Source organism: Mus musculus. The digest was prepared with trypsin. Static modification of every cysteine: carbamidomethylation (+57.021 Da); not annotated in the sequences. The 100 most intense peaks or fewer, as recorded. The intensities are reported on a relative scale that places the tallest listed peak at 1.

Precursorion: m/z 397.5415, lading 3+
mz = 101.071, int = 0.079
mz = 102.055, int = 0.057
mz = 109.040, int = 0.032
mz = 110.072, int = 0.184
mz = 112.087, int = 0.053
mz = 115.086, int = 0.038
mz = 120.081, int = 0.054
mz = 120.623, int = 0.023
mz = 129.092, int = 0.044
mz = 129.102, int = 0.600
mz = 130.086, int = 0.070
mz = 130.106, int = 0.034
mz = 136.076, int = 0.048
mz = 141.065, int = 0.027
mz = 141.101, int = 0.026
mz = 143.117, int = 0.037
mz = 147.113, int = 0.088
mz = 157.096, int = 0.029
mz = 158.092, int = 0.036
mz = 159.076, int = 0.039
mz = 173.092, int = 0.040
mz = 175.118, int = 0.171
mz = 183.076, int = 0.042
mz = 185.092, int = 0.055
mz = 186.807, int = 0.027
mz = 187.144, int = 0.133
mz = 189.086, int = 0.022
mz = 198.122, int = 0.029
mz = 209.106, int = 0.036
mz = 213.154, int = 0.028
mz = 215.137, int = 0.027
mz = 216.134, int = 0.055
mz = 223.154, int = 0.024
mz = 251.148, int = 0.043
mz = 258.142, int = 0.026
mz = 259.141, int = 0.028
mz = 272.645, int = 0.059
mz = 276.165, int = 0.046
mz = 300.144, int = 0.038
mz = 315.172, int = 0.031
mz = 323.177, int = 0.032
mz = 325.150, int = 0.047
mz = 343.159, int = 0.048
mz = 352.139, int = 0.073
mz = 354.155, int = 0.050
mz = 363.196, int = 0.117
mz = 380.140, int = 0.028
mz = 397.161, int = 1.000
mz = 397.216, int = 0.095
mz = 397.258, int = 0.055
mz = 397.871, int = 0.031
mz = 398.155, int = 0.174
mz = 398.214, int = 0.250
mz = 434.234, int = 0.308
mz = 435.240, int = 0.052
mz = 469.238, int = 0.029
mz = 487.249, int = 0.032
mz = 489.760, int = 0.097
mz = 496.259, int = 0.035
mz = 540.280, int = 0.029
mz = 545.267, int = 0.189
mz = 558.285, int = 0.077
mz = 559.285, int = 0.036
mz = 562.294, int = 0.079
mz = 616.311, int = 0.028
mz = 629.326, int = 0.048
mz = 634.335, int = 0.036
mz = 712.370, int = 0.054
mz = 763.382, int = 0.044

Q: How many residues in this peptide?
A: A total of 12 residues.

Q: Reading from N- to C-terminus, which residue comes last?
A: Arginine, symbol R.

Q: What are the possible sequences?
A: SKPSSAAQASTR
Certainty: firm, 98%

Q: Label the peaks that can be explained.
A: 434.23 y4 | 545.27 y5-17 | 175.12 y1 | 363.20 y3 | 101.07 imm. Q | 562.29 y5 | 558.29 b6 | 272.65 y5-18^2+ | 216.13 b2 | 112.09 imm. R-17 | 435.24 y4 M+1 | 343.16 internal PSSA | 629.33 b7 | 276.17 y2 | 559.29 b6 M+1 | 209.11 y4-17^2+ | 158.09 y1-17 | 487.25 b5 | 469.24 b5-18 | 157.10 b3^2+ | 198.12 b2-18 | 540.28 b6-18 | 616.31 y6-17 | 259.14 y2-17

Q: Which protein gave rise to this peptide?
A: Neurabin-1 (Ppp1r9a, H3BJD6), residues 1070 to 1081.

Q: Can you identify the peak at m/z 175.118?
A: m/z 175.118 is y1: the last residue (R), charge 1+.

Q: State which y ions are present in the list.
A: y1, y2, y3, y4 and y5.